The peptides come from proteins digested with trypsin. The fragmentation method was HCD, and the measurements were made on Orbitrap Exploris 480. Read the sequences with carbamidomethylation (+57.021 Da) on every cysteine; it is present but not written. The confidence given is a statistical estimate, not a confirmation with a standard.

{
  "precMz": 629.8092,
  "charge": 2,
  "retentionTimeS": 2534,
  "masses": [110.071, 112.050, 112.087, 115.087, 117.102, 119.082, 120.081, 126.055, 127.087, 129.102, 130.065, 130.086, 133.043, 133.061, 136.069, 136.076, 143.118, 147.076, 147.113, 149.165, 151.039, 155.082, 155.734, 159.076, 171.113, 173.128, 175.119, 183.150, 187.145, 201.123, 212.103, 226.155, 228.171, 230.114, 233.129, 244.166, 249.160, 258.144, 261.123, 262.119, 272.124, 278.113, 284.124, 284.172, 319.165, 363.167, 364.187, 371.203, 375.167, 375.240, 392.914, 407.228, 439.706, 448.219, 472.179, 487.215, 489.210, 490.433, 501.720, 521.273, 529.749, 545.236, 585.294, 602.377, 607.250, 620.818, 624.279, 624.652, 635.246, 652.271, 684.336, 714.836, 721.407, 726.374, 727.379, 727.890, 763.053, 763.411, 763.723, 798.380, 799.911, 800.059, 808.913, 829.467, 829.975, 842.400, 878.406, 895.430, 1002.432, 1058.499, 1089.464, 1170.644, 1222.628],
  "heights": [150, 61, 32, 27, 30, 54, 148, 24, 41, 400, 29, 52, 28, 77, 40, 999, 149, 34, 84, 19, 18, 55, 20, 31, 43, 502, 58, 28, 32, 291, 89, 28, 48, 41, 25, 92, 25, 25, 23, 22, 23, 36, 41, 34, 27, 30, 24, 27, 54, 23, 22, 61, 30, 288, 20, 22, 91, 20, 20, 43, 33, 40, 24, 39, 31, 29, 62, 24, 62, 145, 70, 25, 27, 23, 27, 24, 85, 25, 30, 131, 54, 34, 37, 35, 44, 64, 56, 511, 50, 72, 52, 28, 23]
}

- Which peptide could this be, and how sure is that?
  #1 SLYPNYNYPK - 99%

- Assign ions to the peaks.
  129.102 → y1-H2O
130.086 → y1-NH3
136.076 → immonium Y
147.113 → y1
173.128 → a2
201.123 → b2
212.103 → internal-PN
226.155 → y2-H2O
233.129 → internal-YP-CO
244.166 → y2
261.123 → internal-YP
278.113 → internal-NY
364.187 → b3
375.167 → internal-YPN
407.228 → y3
439.706 → y7-NH3 2+
448.219 → y7 2+
489.210 → internal-PNYN
521.273 → y4
529.749 → y8 2+
652.271 → internal-PNYNY
684.336 → y5
798.380 → y6
878.406 → y7-NH3
895.430 → y7
1058.499 → y8

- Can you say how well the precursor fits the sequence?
  Theoretical m/z = 629.8088, thus error = +0.7 ppm.

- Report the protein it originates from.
  NAD-dependent epimerase/dehydratase domain-containing protein (HID58_062841, A0ABQ8A2M4, Brassica napus), residues 295 to 304; the same sequence is also encoded elsewhere (other genes: 4).